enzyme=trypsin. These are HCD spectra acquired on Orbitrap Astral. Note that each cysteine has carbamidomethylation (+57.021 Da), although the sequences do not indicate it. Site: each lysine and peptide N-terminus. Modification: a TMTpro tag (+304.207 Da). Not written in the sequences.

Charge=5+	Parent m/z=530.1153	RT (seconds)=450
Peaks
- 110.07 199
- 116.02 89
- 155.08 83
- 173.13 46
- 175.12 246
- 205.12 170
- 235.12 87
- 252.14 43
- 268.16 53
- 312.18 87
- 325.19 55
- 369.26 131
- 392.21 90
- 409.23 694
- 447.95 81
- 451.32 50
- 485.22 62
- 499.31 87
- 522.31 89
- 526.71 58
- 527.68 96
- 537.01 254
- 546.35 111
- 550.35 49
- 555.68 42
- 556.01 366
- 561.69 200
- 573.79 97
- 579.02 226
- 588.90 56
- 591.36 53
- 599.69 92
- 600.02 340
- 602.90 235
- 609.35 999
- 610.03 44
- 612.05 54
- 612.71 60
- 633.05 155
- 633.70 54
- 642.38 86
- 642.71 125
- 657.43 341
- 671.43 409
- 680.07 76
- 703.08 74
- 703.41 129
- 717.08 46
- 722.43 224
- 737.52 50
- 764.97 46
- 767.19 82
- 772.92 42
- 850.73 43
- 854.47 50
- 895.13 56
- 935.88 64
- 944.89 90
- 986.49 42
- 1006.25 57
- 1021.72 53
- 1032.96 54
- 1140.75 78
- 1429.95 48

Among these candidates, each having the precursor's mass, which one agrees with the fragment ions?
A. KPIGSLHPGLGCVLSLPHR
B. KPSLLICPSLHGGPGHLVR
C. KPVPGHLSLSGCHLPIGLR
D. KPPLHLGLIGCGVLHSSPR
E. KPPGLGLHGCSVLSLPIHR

A fits best. The counts of b and y ions that match are 18 for A, 3 for B, 3 for C, 3 for D and 7 for E.

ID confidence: 0.99
Matched peaks: {"175.12": "y(1)", "312.18": "y(2)", "409.23": "y(3)", "205.12": "y(3)++", "522.31": "y(4)", "609.35": "y(5)", "722.43": "y(6)", "737.52": "b(1)", "369.26": "b(1)++", "546.35": "b(5)++", "602.90": "b(6)++", "671.43": "b(7)++", "447.95": "b(7)+++", "499.31": "b(9)+++", "537.01": "b(10)+++", "556.01": "b(11)+++", "642.38": "b(13)+++", "680.07": "b(14)+++", "392.21": "y(3)-NH3", "526.71": "prec-NH3^5", "155.08": "int(PG)", "235.12": "int(HP)", "268.16": "int(PIG)", "325.19": "int(PGLG)", "110.07": "Imm-H", "642.71": "b(13)+++ M+1"}